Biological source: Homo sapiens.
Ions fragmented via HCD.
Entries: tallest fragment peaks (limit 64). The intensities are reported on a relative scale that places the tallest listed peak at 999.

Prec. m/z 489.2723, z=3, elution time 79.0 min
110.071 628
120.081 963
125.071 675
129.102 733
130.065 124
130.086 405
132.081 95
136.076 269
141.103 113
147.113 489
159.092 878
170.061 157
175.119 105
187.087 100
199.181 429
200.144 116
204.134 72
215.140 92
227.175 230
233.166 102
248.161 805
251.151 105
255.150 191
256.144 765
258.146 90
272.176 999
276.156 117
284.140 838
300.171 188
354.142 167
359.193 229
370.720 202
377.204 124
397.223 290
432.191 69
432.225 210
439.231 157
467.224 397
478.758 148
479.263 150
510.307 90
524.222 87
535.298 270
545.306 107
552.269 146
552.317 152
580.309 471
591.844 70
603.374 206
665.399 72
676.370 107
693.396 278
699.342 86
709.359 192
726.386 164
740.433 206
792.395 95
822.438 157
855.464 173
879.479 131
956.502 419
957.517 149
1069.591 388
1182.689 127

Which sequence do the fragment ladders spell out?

The precursor appears at m/z 489.2723 with charge 3+; its neutral mass is 1464.795 Da.

y ladder (C-terminus first), start = water + proton (19.018):
y1 147.113: +128.095 = K
y2 248.161: +101.048 = T
y3 377.204: +129.043 = E
y5 603.374: +226.170 = tentatively L/I + L/I
y6 740.433: +137.059 = H
y7 855.464: +115.031 = D
y8 956.502: +101.038 = T
y9 1069.591: +113.089 = L/I
y10 1182.689: +113.098 = L/I
Gap between the last y ion and the whole peptide (MH+): 283.11 = a mass that would fit P + W

b ions, from the N-terminus, starting at a proton (1.007):
b2 284.140: +283.133 = a mass that would fit P + W
b3 397.223: +113.083 = L/I
b4 510.307: +113.084 = L/I
b6 726.386: +216.079 = a mass that would fit D + T, or E + S

Reading, N- to C-terminus: {283.133}LLTDH{226.170}ETK (unresolved stretches are given as masses). L = Leu or Ile.

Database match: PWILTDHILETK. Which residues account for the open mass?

283.133 Da is PW, whose residues add up to 283.132.
226.170 Da is IL, whose residues add up to 226.168.
Whole peptide: calculated 1464.798 Da, measured 1464.795.

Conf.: 99%
Identified fragments: 147.113 = y1 +K, 248.161 = y2 +T, 377.204 = y3 +E, 603.374 = y5 +IL, 740.433 = y6 +H, 370.720 = y6²⁺, 855.464 = y7 +D, 956.502 = y8 +T, 478.758 = y8²⁺, 1069.591 = y9 +L, 535.298 = y9²⁺, 1182.689 = y10 +I, 591.844 = y10²⁺, 284.140 = b2 +PW, 397.223 = b3 +I, 510.307 = b4 +L, 726.386 = b6 +TD, 432.225 = b7²⁺ +H, 545.306 = b9²⁺ +IL, 129.102 = y1-H2O, 130.086 = y1-NH3, 359.193 = y3-H2O, 676.370 = y11-NH3²⁺, 256.144 = a2, 199.181 = internal-IL-CO, 215.140 = internal-LT, 227.175 = internal-IL, 251.151 = internal-HI, 272.176 = internal-WI-CO, 300.171 = internal-WI, 354.142 = internal-TDH, 467.224 = internal-LTDH, 479.263 = internal-DHIL, 110.071 = imm H, 159.092 = imm W